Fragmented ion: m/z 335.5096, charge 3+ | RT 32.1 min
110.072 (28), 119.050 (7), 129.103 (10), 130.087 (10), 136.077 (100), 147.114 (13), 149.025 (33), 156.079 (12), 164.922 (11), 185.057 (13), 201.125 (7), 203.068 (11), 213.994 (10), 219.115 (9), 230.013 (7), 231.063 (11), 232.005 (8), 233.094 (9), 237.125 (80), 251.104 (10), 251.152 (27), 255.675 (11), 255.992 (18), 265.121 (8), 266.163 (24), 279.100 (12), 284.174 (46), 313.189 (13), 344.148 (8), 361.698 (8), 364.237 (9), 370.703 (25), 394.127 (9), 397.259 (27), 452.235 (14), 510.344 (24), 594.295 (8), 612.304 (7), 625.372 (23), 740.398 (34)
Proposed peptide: TYDDLLHK
Reliability: firm
Mods: none
Formula: C45H69N11O15
Calculated mass: 1003.4975 Da
Error: +9.4 ppm
Intensity explained: 79%
Organism: Homo sapiens
Order not shown by the fragments: none
Ions assigned: 136.08 Y immonium, 237.13 a2, 284.17 y2, 740.40 y6, 110.07 H immonium, 251.15 internal LH, 397.26 y3, 370.70 y6++, 266.16 y2-H2O, 510.34 y4, 625.37 y5, 452.24 y7++, 147.11 y1, 313.19 y5++, 279.10 internal YD, 255.68 y4++, 203.07 internal DD-CO, 231.06 internal DD, 251.10 internal YD-CO, 129.10 y1-H2O, 130.09 y1-NH3, 394.13 internal YDD, 364.24 internal LLH, 344.15 internal DDL, 265.12 b2, 361.70 y6-H2O++

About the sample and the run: Derived from Homo sapiens. Tandem mass spectra were obtained by HCD.